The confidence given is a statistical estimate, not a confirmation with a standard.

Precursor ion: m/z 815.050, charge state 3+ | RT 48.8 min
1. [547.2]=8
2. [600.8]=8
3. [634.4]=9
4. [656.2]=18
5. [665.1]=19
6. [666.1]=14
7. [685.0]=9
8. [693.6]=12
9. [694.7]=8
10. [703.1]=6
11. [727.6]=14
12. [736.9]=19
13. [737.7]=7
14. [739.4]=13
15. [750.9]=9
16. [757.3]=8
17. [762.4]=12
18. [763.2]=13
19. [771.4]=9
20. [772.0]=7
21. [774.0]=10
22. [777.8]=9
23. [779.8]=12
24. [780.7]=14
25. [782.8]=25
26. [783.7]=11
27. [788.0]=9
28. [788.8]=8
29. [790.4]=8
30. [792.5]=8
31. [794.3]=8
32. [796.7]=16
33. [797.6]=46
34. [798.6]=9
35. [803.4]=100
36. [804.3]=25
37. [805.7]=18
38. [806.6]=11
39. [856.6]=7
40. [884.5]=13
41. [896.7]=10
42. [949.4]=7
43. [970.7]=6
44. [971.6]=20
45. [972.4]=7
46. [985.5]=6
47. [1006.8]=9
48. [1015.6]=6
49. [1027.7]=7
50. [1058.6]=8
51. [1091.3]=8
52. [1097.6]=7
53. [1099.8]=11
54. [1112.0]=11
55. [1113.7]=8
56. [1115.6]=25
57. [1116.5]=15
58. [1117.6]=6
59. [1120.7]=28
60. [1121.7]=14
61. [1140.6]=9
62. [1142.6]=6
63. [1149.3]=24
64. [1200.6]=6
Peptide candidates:
1. KVAELE[Carbamidomethyl]EEQSQGSSSYSDWVK, 20%
2. KVAE[Carbamidomethyl]LEEEQSQGSSSYSDWVK, 20%
3. [Carbamidomethyl]-KVAELEEEQSQGSSSYSDWVK, 10%
4. K[Carbamidomethyl]VAELEEEQSQGSSSYSDWVK, 10%
Ions assigned under the best match:
1. [547.2]=8 ?
2. [600.8]=8 ?
3. [634.4]=9 y5
4. [656.2]=18 ?
5. [665.1]=19 b11++
6. [666.1]=14 ?
7. [685.0]=9 ?
8. [693.6]=12 b12++
9. [694.7]=8 ?
10. [703.1]=6 ?
11. [727.6]=14 ?
12. [736.9]=19 b13++
13. [737.7]=7 ?
14. [739.4]=13 ?
15. [750.9]=9 ?
16. [757.3]=8 ?
17. [762.4]=12 ?
18. [763.2]=13 ?
19. [771.4]=9 ?
20. [772.0]=7 ?
21. [774.0]=10 ?
22. [777.8]=9 ?
23. [779.8]=12 ?
24. [780.7]=14 b14++
25. [782.8]=25 ?
26. [783.7]=11 ?
27. [788.0]=9 ?
28. [788.8]=8 ?
29. [790.4]=8 ?
30. [792.5]=8 ?
31. [794.3]=8 ?
32. [796.7]=16 ?
33. [797.6]=46 y6
34. [798.6]=9 y6 13C
35. [803.4]=100 ?
36. [804.3]=25 ?
37. [805.7]=18 ?
38. [806.6]=11 ?
39. [856.6]=7 b7
40. [884.5]=13 y7
41. [896.7]=10 b16-H2O++
42. [949.4]=7 ?
43. [970.7]=6 ?
44. [971.6]=20 y8
45. [972.4]=7 y8 13C
46. [985.5]=6 b8
47. [1006.8]=9 b18++
48. [1015.6]=6 ?
49. [1027.7]=7 ?
50. [1058.6]=8 y9
51. [1091.3]=8 ?
52. [1097.6]=7 y10-H2O
53. [1099.8]=11 b19++ or y19-H2O++
54. [1112.0]=11 ?
55. [1113.7]=8 b9
56. [1115.6]=25 y10
57. [1116.5]=15 y10 13C
58. [1117.6]=6 ?
59. [1120.7]=28 ?
60. [1121.7]=14 ?
61. [1140.6]=9 ?
62. [1142.6]=6 ?
63. [1149.3]=24 b20++ or y20-H2O++
64. [1200.6]=6 b10

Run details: In terms of species, the sample is from Mus musculus. The sample: run type: fraction series; material: brain; extract: whole proteome, in-gel tryptic digest; fraction: 1. Protease: trypsin. The instrument was LTQ Orbitrap, and the fragmentation method was CID. Fragment masses are of low resolution, good to about 0.5 m/z.